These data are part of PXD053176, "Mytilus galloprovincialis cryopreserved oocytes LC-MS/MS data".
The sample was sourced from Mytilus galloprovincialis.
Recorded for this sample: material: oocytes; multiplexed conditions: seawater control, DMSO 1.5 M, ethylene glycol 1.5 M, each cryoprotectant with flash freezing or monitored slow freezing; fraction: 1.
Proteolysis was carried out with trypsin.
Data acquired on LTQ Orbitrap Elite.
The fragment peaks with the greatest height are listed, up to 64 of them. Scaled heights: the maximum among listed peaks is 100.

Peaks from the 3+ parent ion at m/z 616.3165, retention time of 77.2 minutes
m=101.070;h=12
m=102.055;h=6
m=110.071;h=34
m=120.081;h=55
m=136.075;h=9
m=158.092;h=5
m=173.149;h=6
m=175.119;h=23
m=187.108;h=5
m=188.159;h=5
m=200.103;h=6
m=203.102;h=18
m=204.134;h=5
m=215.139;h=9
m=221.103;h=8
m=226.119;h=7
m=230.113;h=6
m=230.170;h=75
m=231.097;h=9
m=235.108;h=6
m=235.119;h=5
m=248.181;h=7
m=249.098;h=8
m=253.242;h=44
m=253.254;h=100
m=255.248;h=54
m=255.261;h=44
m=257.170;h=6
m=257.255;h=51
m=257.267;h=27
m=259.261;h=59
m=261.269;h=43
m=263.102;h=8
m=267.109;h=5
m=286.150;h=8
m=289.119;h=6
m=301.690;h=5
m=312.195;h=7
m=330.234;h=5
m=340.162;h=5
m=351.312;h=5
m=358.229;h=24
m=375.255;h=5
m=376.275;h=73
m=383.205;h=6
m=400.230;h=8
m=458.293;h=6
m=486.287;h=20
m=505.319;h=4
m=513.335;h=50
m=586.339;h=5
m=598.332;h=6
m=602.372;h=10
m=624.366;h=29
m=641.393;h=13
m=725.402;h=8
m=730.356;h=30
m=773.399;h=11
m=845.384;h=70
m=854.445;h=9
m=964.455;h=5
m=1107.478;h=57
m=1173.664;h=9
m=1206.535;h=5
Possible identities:
#1 (tmt)-QQEDDFDVQHK(tmt) (confidence 0.99)
Modified residues: a TMT 6/10/11-plex tag on the N-terminus and a TMT 6/10/11-plex tag on K11
Precursor error: +0.7 ppm
Intensity explained: 44%
Bond coverage: 8 of 10
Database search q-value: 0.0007
Protein: RRM domain-containing protein (MGAL_10B082788, A0A8B6EEL2)
Residues: 148-158
Protein's organism: Mytilus galloprovincialis
Observed mass: 1845.928 Da
Fragment assignments: 230.170 = cleaved tag, 376.275 = y1, 845.384 = b5, 1107.478 = b7, 120.081 = Imm-F, 513.335 = y2, 110.071 = Imm-H, 730.356 = b4, 624.366 = y3-17, 358.229 = b1, 486.287 = b2, 641.393 = y3, 101.070 = Imm-Q, 102.055 = Imm-E, 458.293 = a2, 257.170 = y2(2+), 330.234 = a1